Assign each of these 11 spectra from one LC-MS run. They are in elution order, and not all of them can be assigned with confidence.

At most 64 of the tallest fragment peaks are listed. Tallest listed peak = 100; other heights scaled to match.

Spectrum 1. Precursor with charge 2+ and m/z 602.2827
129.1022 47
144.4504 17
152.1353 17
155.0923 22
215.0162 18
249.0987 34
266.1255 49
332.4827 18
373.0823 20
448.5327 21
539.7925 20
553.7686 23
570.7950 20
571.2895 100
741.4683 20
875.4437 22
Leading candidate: not identified

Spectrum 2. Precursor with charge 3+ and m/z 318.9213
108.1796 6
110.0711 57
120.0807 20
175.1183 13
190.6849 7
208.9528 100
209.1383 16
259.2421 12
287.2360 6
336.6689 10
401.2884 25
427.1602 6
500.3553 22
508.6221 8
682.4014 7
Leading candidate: no confident match

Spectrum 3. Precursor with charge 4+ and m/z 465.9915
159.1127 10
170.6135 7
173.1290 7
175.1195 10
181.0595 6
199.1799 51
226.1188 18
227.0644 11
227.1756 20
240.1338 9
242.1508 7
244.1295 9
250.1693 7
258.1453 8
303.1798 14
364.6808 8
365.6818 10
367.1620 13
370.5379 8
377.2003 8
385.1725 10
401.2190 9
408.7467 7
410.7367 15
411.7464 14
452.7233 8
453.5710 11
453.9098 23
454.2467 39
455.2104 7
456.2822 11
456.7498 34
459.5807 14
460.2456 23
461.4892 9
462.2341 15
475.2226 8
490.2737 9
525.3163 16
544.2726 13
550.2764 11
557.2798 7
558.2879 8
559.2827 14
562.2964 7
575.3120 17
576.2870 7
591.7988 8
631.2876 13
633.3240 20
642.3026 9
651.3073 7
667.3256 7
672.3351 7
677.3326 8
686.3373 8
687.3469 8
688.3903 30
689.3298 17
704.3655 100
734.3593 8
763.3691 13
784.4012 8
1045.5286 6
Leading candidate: unassigned

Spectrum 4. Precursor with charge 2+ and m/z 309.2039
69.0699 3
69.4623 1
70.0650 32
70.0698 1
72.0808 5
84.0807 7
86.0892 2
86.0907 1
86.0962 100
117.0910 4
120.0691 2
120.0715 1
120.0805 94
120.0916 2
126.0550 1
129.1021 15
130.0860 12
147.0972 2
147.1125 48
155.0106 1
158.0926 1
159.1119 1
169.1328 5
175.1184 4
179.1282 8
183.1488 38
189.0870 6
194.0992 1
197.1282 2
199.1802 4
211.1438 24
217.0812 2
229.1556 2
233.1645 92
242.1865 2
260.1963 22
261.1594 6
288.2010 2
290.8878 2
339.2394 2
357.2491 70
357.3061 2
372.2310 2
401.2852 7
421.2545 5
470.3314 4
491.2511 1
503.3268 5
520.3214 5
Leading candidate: unassigned

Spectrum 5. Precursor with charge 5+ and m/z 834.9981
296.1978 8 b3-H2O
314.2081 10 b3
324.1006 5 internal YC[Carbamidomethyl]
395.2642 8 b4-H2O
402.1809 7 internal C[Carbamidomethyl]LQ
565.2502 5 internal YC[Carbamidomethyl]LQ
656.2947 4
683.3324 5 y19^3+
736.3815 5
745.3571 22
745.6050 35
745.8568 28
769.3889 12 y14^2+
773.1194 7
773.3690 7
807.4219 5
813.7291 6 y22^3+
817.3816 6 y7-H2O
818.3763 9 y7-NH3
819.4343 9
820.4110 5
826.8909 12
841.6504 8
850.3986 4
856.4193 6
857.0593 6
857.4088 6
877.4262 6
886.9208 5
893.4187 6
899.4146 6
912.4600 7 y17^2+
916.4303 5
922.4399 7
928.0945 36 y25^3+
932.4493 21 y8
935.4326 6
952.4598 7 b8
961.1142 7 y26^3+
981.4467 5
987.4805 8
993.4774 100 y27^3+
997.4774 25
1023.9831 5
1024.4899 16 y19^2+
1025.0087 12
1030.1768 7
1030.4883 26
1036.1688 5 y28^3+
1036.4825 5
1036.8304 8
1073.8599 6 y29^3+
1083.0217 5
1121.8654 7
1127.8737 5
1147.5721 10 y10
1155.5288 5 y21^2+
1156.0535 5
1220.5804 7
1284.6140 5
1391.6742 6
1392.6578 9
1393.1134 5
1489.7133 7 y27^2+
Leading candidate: IVTVSEYC[Carbamidomethyl]LQPVSQQEFDSHASQPGHVSKPSTEQQSR
Estimated probability: 0.90
Error: -4.1 ppm

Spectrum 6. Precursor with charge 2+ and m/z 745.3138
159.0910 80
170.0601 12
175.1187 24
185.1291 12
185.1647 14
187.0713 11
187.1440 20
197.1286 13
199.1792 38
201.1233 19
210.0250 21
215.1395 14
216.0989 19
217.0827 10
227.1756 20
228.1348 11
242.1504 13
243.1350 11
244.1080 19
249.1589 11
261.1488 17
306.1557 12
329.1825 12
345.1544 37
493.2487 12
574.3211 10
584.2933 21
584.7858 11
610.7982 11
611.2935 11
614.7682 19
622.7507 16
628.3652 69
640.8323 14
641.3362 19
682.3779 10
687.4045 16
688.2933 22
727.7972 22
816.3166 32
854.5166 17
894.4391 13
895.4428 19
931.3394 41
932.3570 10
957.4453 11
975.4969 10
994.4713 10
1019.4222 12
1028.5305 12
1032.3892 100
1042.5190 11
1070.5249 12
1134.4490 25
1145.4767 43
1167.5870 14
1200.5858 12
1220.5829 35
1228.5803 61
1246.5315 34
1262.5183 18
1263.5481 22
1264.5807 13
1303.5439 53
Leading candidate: unassigned

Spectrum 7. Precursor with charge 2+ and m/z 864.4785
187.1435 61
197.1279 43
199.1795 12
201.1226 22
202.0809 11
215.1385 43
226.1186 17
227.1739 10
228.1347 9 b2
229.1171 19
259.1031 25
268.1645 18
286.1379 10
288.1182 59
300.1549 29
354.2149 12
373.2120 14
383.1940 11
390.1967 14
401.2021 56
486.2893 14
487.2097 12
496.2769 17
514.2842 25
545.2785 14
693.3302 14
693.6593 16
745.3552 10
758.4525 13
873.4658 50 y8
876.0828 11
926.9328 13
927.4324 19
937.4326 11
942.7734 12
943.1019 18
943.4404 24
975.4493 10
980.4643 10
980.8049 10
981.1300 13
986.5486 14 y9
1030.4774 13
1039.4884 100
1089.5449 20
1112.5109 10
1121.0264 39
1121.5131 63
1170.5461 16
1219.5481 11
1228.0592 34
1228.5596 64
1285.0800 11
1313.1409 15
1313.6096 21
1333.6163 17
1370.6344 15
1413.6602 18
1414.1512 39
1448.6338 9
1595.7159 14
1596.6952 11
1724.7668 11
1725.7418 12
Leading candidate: VQSSLNLIPDNSSLLK
Estimated probability: 0.45
Looks chimeric with: ITADLLSNGIDVYPQKEFDEDSEDRLVNEK [z=4] - b2 215.1385, y3 390.1967, b4 401.2021, b5 514.2842, y6 758.4525, y11 1333.6163, y13 1595.7159, y14 1724.7668

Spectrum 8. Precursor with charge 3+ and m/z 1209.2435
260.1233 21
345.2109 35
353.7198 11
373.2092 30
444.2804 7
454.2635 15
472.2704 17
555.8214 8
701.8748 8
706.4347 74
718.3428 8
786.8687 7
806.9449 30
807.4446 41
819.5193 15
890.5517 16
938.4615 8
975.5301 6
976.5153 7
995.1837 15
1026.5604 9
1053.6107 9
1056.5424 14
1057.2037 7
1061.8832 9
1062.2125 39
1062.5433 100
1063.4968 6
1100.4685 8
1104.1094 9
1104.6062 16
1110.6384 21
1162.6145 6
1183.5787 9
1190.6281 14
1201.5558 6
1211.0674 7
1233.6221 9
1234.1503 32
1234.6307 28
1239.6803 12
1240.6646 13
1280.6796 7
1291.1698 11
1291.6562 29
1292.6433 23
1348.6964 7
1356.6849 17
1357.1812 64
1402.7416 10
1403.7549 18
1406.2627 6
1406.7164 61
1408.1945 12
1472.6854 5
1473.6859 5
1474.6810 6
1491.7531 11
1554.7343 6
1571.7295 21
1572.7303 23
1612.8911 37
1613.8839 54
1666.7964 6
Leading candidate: unassigned

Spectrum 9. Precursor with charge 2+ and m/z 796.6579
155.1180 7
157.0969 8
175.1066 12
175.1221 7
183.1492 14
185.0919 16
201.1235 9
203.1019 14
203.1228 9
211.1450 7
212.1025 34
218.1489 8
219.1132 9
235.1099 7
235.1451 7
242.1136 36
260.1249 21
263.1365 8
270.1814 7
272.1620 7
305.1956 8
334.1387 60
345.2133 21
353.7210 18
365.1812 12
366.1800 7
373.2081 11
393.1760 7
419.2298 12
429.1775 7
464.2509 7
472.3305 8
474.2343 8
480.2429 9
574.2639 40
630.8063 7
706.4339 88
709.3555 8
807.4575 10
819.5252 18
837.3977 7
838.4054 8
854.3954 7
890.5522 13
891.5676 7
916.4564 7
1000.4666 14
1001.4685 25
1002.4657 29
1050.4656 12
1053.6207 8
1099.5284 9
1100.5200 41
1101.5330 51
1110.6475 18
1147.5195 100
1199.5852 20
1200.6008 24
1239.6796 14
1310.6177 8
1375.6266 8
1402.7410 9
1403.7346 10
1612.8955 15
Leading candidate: unidentified
A peptide near this m/z would explain some peaks: GTAYVVYEDIFDAK [z=2] - y2 218.1489, b4 393.1760, y4 480.2429, y7 837.3977, y8 1000.4666, y9 1099.5284

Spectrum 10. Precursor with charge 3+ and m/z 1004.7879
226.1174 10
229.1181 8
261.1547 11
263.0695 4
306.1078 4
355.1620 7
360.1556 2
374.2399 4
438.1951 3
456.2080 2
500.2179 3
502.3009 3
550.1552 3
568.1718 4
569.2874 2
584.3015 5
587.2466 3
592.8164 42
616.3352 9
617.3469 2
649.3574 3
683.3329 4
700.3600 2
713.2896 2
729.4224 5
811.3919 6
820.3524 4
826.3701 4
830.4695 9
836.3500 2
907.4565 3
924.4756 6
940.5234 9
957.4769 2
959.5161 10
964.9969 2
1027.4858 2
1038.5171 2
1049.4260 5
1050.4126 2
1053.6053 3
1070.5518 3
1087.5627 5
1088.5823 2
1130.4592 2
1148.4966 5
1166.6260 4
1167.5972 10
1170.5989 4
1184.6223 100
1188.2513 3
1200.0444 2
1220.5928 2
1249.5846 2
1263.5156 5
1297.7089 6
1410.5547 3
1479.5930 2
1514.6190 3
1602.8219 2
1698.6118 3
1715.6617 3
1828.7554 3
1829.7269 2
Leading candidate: no peptide assigned

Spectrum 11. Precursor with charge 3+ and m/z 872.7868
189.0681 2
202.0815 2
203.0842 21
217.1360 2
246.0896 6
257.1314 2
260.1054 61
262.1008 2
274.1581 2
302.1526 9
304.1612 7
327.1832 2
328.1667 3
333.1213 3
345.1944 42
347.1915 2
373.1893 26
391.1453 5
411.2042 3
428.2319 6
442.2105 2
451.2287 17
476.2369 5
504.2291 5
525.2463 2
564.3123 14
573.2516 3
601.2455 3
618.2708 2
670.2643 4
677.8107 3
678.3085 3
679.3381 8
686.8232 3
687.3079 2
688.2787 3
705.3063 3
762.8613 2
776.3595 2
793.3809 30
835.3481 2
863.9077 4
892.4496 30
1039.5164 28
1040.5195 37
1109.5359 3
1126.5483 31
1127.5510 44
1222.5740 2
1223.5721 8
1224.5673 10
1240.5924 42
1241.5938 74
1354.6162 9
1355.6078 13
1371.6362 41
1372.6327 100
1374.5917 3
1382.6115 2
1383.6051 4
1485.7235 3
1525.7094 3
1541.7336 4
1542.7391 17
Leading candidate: no confident match

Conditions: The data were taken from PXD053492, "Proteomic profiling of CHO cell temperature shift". The biological material was derived from Cricetulus griseus. Experimental condition: strain: CHO-K1 (monoclonal antibody producing); material: cells; medium: SFM-II; treatment: 37 °C (no shift). Proteins were digested with trypsin. Acquisition details: instrument Orbitrap Eclipse, fragmentation HCD.